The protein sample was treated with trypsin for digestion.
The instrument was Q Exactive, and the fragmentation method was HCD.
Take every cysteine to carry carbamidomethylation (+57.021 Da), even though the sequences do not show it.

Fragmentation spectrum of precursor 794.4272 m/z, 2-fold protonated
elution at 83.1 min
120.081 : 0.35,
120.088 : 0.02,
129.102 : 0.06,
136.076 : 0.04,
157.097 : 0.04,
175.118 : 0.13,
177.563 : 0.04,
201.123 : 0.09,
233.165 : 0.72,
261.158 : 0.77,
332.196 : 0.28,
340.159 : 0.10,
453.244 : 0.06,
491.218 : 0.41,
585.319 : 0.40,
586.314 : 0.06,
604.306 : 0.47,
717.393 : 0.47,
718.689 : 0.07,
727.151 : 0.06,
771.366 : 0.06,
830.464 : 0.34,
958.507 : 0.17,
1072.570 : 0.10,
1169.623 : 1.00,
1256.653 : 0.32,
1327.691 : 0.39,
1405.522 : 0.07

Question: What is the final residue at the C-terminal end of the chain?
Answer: The residue is arginine (R).

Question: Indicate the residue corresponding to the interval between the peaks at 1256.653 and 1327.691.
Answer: The difference is 71.038, which corresponds to alanine (A), residue mass 71.037.

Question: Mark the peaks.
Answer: 175.118: y_1, 491.218: y_4, 604.306: y_5, 717.393: y_6, 830.464: y_7, 1072.570: y_9, 1169.623: y_10, 585.319: y_10++, 1256.653: y_11, 1327.691: y_12, 261.158: b_2, 332.196: b_3, 233.165: a_2, 201.123: int LS, 340.159: int PNQ, 453.244: int PNQL, 120.081: immonium F

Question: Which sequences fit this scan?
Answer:
1. LFASPNQLLLSNDR: 99%